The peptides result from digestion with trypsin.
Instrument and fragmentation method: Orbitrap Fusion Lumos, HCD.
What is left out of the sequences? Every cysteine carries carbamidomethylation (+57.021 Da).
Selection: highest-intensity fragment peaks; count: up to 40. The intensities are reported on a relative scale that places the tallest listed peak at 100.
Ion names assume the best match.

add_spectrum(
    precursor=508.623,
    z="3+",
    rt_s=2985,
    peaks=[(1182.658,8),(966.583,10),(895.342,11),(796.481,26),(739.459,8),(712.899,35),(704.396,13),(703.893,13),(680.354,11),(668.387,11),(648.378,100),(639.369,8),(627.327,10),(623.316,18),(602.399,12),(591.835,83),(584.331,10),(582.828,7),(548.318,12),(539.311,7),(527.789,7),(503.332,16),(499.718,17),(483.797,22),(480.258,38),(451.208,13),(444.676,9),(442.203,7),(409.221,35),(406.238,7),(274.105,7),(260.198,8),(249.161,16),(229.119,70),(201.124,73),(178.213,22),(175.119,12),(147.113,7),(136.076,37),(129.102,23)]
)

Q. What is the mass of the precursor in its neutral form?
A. First m/z − 1.00728, then × 3: 1522.847 Da.

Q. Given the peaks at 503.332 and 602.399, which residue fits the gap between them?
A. The difference is 99.067, which corresponds to valine (V), residue mass 99.068.

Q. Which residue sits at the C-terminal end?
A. Residue: lysine (K).

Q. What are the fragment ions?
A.
y12(2+)	648.378
y11(2+)	591.835
a2	201.124
b2	229.119
y13(2+)	712.899
y7	796.481
y1-H2O	129.102
y9(2+)	483.797
y4	503.332
y13-H2O(2+) isotope	704.396
y13-H2O(2+)	703.893
y5	602.399
y10(2+)	548.318
y9	966.583
y6	739.459
y11	1182.658
y12-H2O(2+)	639.369
y1	147.113
y10-H2O(2+)	539.311
y11-H2O(2+)	582.828
int. SEG	274.105

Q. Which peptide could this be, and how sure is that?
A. VEISEGLGHVSLRK
Estimated confidence: 99%